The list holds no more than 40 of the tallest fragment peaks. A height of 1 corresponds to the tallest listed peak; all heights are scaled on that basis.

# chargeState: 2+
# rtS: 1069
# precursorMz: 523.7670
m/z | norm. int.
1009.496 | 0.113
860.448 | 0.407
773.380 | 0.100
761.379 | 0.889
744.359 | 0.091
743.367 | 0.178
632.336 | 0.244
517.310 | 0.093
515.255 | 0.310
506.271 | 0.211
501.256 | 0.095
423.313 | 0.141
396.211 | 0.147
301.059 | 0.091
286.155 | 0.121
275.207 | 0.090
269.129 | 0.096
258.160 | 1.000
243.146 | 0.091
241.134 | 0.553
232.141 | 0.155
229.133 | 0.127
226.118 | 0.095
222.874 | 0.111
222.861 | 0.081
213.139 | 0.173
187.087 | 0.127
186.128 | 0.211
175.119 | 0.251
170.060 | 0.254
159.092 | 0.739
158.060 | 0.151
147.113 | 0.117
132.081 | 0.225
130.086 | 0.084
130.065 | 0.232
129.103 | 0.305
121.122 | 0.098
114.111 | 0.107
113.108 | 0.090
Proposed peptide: WVEDQNKK [99%]
Elemental formula: C46H71N13O15 | Calculated monoisotopic mass: 1045.5193 Da | Mass error: +0.2 ppm | Matched intensity: 54% | Cleavages seen: 6 of 7 | Organism: Homo sapiens | Precursor neutral mass: 1045.519 Da | Order taken from the database: Q5-N6
Annotation:
m/z 129.103: y1-H2O
m/z 130.086: y1-NH3
m/z 147.113: y1
m/z 159.092: immonium W
m/z 243.146: internal NK
m/z 258.160: a2
m/z 275.207: y2
m/z 286.155: b2
m/z 515.255: parent-NH3(2+)
m/z 517.310: y4
m/z 632.336: y5
m/z 743.367: y6-H2O
m/z 744.359: y6-NH3
m/z 761.379: y6
m/z 860.448: y7

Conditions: Sample: Homo sapiens. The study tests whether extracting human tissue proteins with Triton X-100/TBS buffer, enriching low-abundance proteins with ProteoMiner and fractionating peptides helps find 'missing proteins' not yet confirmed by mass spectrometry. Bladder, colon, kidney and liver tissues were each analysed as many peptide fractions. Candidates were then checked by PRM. Sample conditions: material: kidney tissue; method: LC-MS/MS, Q Exactive HF. Dissociation method: HCD.